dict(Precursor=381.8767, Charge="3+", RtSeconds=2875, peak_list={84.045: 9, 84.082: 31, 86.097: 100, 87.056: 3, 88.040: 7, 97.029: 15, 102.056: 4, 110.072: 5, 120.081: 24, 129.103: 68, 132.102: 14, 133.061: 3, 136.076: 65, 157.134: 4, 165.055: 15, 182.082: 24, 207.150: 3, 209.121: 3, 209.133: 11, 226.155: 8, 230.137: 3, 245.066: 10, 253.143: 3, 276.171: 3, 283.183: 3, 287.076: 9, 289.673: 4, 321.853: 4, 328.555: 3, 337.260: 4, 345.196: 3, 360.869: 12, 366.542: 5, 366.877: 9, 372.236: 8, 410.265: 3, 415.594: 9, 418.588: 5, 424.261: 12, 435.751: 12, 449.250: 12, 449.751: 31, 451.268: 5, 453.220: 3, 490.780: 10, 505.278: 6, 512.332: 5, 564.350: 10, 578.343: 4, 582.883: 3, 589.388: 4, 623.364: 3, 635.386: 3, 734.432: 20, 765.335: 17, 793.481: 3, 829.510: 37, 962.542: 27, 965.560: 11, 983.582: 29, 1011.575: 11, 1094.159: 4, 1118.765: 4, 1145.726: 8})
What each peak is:
84.082 → K-17 immonium
86.097 → L/I immonium
88.040 → D immonium
120.081 → F immonium
136.076 → Y immonium
182.082 → y1
230.137 → b4(2+)
372.236 → b3
424.261 → b7(2+)
734.432 → b6
829.510 → b7-18
962.542 → b8
Putative peptide: SRKSFKLDY [98%]
Calculated monoisotopic mass: 1142.6084 Da
Share of listed intensity explained: 44%
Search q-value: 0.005
Source protein: N-acyl-phosphatidylethanolamine-hydrolyzing phospholipase D (NAPEPLD, Q6IQ20)
Residues: 40-48
Neutral mass: 1142.608 Da
Order not fixed by the main ion series: S1-K3, F5-K6

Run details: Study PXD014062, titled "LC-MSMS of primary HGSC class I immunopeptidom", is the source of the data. The sample is from Homo sapiens. Tumor homogenized in CHAPS lysis buffer; MHC class I peptides immunoprecipitated with W6/32 antibody beads, dried; nano-LC C18 56-min gradient on Q Exactive HF, data-dependent top-20 MS/MS. Sample conditions: material: ovarian tumor tissue; clinical group: high-grade serous ovarian carcinoma; extract: MHC class I immunoprecipitated peptides (W6/32). Which protease was used? None; the peptides were measured undigested. The spectra were recorded on Q Exactive HF.